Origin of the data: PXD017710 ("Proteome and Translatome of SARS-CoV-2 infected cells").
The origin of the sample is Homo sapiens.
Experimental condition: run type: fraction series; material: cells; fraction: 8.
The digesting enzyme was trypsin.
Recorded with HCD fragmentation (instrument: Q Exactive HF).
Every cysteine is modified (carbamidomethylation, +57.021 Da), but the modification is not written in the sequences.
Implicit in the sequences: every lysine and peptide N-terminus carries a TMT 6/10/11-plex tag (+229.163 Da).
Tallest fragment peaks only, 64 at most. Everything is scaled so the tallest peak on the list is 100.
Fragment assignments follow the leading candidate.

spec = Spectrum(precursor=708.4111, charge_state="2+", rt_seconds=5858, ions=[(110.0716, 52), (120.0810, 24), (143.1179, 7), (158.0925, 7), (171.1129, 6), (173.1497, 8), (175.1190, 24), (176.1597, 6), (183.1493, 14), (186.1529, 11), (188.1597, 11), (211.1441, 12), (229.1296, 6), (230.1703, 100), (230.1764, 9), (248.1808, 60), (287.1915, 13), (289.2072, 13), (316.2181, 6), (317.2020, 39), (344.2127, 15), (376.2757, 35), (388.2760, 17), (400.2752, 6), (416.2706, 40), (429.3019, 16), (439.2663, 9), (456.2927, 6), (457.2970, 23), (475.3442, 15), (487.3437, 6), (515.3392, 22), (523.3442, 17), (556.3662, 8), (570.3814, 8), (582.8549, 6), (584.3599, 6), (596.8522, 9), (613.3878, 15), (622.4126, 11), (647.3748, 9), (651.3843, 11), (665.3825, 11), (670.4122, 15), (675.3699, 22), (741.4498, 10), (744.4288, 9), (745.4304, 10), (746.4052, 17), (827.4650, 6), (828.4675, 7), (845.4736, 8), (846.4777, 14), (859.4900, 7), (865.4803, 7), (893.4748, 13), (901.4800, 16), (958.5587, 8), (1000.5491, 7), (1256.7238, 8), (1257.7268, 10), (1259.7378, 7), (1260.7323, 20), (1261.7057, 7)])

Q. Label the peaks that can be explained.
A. 230.17 [cleaved tag] | 416.27 [b2] | 317.20 [b1] | 376.28 [y1] | 120.08 [imm F] | 515.34 [b3] | 675.37 [b4] | 523.34 [y2] | 388.28 [a2] | 746.41 [b5] | 901.48 [y5] | 670.41 [y3] | 893.47 [b6] | 289.21 [a1] | 741.45 [y4] | 647.37 [a4] | 1000.55 [y6] | 865.48 [a6] | 487.34 [a3]

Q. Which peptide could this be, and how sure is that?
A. SVVCAFFK
Conf.: secure

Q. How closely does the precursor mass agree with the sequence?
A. From the calculated m/z, 708.4097, an error of +2.0 ppm follows.

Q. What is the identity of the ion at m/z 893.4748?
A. m/z 893.4748, ion b6, the first 6 residues (SVVCAF), charge 1+.

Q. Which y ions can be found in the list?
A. y1, y2, y3, y4, y5 and y6.

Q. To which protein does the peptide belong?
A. Zinc finger CCCH domain-containing protein 15 (ZC3H15, Q8WU90), residues 102 to 109.